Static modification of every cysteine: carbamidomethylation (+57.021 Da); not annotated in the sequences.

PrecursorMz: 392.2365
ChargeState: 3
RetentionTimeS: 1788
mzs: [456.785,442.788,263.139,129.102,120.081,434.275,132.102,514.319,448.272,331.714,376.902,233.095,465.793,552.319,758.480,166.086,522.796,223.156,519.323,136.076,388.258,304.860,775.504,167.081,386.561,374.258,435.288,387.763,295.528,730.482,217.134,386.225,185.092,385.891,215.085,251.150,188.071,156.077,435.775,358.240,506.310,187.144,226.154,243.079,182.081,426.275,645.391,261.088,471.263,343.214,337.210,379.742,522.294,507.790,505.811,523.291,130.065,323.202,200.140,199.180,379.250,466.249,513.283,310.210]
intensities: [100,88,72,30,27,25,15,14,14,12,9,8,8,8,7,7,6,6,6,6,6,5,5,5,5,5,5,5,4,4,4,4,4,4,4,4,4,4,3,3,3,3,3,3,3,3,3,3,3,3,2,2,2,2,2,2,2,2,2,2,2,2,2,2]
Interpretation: HIRVRLHPF, probability 99%
Calculated monoisotopic mass: 1173.6883 Da
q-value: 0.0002
Protein match: Large ribosomal subunit protein uL16 (RPL10, P27635)
Location: 86-94
Residues whose order the peaks leave open: R3-R5
Peak identities:
- F immonium, 120.081
- y1, 166.086
- a2, 223.156
- b2, 251.150
- y2, 263.139
- b5-NH3 2+, 323.202
- b5 2+, 331.714
- b6-NH3 2+, 379.742
- p-NH3 3+, 386.561
- b6 2+, 388.258
- b7-NH3 2+, 448.272
- b7 2+, 456.785
- y4, 513.283
- y8 2+, 519.323
- b5-NH3, 645.391
- b6-NH3, 758.480
- b6, 775.504

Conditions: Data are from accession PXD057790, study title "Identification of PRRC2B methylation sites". Material from Homo sapiens was analysed. Sample details: strain: HEK 293T; extract: chymotrypsin digest. The digesting enzyme was chymotrypsin. Acquisition details: instrument Q Exactive, fragmentation HCD.